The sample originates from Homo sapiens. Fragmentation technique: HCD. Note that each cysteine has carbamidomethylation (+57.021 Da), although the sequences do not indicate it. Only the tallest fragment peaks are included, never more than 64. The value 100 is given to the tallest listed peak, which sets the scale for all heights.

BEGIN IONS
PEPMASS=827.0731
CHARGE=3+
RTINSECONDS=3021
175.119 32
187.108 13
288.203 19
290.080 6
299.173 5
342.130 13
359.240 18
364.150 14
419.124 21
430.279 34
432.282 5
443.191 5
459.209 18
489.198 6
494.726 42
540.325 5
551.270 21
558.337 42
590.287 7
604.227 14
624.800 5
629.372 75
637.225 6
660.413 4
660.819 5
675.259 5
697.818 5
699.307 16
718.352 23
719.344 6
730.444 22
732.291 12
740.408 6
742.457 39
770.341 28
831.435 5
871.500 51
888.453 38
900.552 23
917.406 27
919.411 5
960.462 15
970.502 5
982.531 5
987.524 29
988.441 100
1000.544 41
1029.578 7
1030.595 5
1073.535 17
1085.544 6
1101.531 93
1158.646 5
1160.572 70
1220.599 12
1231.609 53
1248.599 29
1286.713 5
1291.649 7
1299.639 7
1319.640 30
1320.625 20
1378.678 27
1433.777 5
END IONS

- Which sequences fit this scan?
  DGRPTGDAFALFACEELAQAALR
Reliability: firm, 99%
Also possible: none

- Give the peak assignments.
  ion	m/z
y1+	175.119
y2+	288.203
CE internal	290.080
y3+	359.240
CEE internal	419.124
y4+	430.279
b9++	459.209
b10++	494.726
b11++	551.270
y5+	558.337
b12++	624.800
y6+	629.372
b7+	699.307
y7+	742.457
b8+	770.341
y8+	871.500
b9+	917.406
y9-H2O+	982.531
b10+	988.441
y9+	1000.544
a11+	1073.535
b11+	1101.531
y10+	1160.572
a12+	1220.599
y11+	1231.609
b12+	1248.599
a13+	1291.649
b13+	1319.640
y12+	1378.678